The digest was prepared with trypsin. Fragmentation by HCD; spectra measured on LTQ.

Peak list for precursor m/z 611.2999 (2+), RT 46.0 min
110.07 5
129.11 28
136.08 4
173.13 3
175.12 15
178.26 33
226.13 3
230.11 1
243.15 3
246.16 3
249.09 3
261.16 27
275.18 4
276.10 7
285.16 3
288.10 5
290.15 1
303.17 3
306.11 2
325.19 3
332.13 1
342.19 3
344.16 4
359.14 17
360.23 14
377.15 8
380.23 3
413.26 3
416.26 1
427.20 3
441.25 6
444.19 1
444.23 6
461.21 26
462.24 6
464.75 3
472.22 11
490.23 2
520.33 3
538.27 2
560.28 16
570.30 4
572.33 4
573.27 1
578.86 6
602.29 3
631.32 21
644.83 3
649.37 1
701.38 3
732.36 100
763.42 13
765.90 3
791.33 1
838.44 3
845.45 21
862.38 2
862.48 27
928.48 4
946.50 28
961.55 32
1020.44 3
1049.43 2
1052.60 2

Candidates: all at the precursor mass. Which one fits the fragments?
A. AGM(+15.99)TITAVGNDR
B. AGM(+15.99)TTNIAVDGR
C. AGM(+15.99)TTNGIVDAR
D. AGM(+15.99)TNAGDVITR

A.

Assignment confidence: 99%
Annotated peaks: y7 = 732.36, y9 = 946.50, y4 = 461.21, y6 = 631.32, y8 = 845.45, b4-H2O = 359.14, y5 = 560.28, y1 = 175.12, b5-H2O = 472.22, b4 = 377.15, b3 = 276.10, a5 = 462.24, int. GM(+15.99)T-H2O = 288.10, y9-H2O = 928.48, int. M(+15.99)T = 249.09, p-H2O^2+ = 602.29, y9-H2O^2+ = 464.75, b5 = 490.23, y10-H2O^2+ = 538.27, int. GM(+15.99)T = 306.11, b6-H2O = 573.27, y4-NH3 = 444.19, y2 = 290.15